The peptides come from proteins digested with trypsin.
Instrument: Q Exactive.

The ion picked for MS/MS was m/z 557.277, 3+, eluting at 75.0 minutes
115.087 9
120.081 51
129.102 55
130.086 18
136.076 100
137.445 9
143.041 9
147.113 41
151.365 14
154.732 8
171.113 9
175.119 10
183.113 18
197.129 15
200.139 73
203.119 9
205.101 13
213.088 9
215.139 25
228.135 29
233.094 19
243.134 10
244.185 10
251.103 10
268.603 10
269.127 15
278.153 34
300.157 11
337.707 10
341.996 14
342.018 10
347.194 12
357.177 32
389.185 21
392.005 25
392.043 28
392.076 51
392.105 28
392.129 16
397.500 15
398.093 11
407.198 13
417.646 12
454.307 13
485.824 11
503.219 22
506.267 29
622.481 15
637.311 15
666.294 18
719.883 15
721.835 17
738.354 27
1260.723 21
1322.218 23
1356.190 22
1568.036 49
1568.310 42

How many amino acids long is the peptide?
It has 14 residues.

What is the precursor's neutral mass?
1668.809 Da, where the mass equals 3 times (m/z − 1.00728).

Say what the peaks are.
ion	m/z
y1	147.11
y2	278.15
y3	407.20
y4	506.27
y5	637.31
y6	738.35
b2	228.14
b3	357.18
y1-H2O	129.10
y1-NH3	130.09
y3-H2O	389.19
a2	200.14
internal DAL	300.16
immonium Y	136.08

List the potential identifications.
NIELYDALTMVEMK
Certainty: firm

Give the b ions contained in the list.
b2 and b3.